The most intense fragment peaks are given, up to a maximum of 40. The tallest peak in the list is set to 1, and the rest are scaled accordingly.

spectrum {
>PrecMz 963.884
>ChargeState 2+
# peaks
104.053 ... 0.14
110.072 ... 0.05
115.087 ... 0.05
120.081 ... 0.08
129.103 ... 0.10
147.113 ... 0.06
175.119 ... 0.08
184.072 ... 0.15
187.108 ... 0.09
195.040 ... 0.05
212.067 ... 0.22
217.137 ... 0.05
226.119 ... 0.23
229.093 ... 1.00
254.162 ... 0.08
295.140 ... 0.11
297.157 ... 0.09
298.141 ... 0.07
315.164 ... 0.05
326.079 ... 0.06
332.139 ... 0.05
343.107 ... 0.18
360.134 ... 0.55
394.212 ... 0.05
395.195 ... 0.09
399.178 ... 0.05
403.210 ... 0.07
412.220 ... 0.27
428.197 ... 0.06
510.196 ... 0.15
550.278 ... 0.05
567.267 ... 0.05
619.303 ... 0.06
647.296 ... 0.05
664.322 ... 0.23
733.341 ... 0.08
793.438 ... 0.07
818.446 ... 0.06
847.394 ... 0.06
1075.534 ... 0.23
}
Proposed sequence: NNMLNS(+79.97)PPAHFNPQS(+79.97)V
Reliability: high
Modifications: phosphorylation on S6 and phosphorylation on S15 | Chemical formula: C76H117N23O30P2S | Matched intensity: 71% | Protein match: Serine/threonine-protein phosphatase (pzl-1, V5IQF0) | Position in protein: 516-531 | Protein's organism: Neurospora crassa | Neutral mass: 1925.753 Da | Residues the ladder does not order: L4-N12, P13-V16
Fragment matches: immonium M 104.053; immonium H 110.072; immonium F 120.081; y2-H3PO4 187.108; b2-NH3 212.067; int(PQ) 226.119; b2 229.093; y3-H3PO4 315.164; a3 332.139; b3-NH3 343.107; b3 360.134; int(HFN) 399.178; int(PPAH) 403.210; y4-H3PO4 412.220; y4 510.196; int(PPAHF) 550.278; int(PAHFN) 567.267; int(PPAHFN) 664.322; y10-H3PO4 1075.534

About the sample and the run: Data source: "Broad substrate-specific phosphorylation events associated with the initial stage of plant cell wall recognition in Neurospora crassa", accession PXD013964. Sample species: Neurospora crassa. Sample details: strain: FGSC 2489; genotype: wild type; medium: Vogel's salts, pre-grown on 2% sucrose; treatment: glucomannodextrins; dose: 2 mM; time: 2 minute; extract: IMAC phosphopeptide enrichment. Digestion enzyme: trypsin. What were the spectra measured on? Q Exactive.